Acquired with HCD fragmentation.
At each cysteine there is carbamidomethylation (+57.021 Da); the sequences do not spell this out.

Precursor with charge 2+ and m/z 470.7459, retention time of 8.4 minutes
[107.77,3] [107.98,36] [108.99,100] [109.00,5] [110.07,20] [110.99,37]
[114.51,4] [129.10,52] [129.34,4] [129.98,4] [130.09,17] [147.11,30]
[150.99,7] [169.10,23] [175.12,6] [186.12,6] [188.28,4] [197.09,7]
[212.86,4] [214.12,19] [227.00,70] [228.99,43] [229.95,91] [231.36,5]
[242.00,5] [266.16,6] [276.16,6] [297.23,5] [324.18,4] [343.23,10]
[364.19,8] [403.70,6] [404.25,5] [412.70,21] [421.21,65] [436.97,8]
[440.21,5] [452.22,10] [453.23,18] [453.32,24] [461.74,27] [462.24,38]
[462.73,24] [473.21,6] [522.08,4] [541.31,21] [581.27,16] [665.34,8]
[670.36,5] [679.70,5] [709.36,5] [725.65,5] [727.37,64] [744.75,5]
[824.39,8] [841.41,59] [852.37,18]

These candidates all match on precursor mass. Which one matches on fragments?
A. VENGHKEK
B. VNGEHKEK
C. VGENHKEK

It is B, VNGEHKEK.

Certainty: very high
Peak labels:
110.07 → immonium H
129.10 → y1-H2O
130.09 → y1-NH3
147.11 → y1
186.12 → a2
197.09 → b2-NH3
214.12 → b2
276.16 → y2
364.19 → y6++
404.25 → y3
412.70 → y7-NH3++
421.21 → y7++
461.74 → precursor-H2O++
462.24 → precursor-NH3++
541.31 → y4
665.34 → b6
670.36 → y5
709.36 → y6-H2O
727.37 → y6
824.39 → y7-NH3
841.41 → y7